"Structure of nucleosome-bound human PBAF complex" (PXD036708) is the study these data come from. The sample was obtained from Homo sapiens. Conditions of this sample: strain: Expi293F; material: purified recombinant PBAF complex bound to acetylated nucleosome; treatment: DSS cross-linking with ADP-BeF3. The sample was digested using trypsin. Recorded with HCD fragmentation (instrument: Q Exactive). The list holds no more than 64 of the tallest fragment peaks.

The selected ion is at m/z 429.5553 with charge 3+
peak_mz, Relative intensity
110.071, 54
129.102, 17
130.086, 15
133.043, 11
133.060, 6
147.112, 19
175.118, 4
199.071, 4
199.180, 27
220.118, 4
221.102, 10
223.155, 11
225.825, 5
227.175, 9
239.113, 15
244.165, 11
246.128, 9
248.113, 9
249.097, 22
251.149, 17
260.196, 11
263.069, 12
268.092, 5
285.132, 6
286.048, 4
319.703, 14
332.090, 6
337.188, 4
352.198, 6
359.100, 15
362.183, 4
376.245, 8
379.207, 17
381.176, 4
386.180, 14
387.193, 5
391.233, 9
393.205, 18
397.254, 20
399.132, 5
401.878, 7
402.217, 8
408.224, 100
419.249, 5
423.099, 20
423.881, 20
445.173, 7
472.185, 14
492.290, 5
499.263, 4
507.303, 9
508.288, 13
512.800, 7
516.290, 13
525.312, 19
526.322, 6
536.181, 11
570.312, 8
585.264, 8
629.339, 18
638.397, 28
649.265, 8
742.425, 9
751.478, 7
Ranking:
- M(ox)DC(cam)LLLQHLK | high
PTMs: oxidation on M1 and carbamidomethylation on C3
Monoisotopic mass: 1285.6523 Da
Error: -6.4 ppm
Explained intensity: 60%
Bonds covered: 9 of 9
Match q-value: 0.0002
Protein: Actin-related protein 8 (ACTR8, Q9H981)
Organism: Homo sapiens
Observed mass: 1285.644 Da
Residues whose order the peaks leave open: none
Peak labels: imm H at 110.071, y1-H2O at 129.102, y1-NH3 at 130.086, imm C(cam) at 133.043, y1 at 147.112, b2-CH4SO at 199.071, y2 at 260.196, b2 at 263.069, y5++ at 319.703, b3-CH4SO at 359.100, y6++ at 376.245, internal LQH at 379.207, y3 at 397.254, parent-CH4SO+++ at 408.224, b3 at 423.099, parent-NH3+++ at 423.881, b4-CH4SO at 472.185, internal LLQH at 492.290, y4-H2O at 507.303, y4-NH3 at 508.288, y8++ at 512.800, y4 at 525.312, b4 at 536.181, y9++ at 570.312, b5-CH4SO at 585.264, y5 at 638.397, b5 at 649.265, y6 at 751.478